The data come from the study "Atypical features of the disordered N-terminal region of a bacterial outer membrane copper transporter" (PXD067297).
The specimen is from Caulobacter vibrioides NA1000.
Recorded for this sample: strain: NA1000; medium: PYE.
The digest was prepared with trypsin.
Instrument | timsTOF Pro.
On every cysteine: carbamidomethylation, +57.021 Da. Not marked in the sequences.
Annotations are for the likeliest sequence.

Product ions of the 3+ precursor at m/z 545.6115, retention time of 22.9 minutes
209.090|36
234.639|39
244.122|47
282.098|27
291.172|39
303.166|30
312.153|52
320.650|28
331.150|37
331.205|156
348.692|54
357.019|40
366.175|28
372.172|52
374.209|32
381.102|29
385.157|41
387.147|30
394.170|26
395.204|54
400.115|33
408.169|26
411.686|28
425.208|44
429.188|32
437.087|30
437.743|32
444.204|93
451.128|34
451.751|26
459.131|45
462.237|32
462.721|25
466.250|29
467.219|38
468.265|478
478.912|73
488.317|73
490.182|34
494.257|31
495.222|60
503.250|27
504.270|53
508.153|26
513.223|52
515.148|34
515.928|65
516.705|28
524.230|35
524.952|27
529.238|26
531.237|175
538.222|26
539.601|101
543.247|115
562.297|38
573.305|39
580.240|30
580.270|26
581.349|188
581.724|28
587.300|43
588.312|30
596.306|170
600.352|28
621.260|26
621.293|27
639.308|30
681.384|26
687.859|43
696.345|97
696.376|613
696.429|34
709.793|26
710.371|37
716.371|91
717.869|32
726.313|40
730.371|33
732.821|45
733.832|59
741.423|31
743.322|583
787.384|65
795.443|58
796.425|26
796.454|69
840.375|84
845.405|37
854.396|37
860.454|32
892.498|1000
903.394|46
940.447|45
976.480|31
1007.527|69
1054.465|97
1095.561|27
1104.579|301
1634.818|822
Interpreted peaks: y3 +VGR 331.205; y4 +H 468.265; y4++ 234.639; y5 +I 581.349; y6 +D 696.376; y6++ 348.692; y7 +V 795.443; y8 +P 892.498; y9 +D 1007.527; y9++ 504.270; y10 +P 1104.579; y11++ +S 596.306; y13++ +DK 717.869; y13+++ 478.912; b4 444.204; b5 +S 531.237; b7 +PD 743.322; b8 +P 840.375; b10 +VD 1054.465; y8-H2O++ 437.743; y11-H2O++ 587.300; b5-H2O 513.223; b8-H2O++ 411.686; prec-H2O+++ 539.601; internal DPV 312.153; internal DIH 366.175; internal PDPVD 524.230; internal PVDIH 562.297
Suggested sequence: AEDKSPDPVDIHVGR - almost certain, 99%
Modifications: none
Theoretical neutral mass: 1633.8060 Da
Matched intensity: 57%
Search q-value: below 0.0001
Source protein: HipB-family transcriptional regulator (CCNA_02755, A0A0H3CBD7)
Residues: 2-16
Species: Caulobacter vibrioides
Observed mass: 1633.813 Da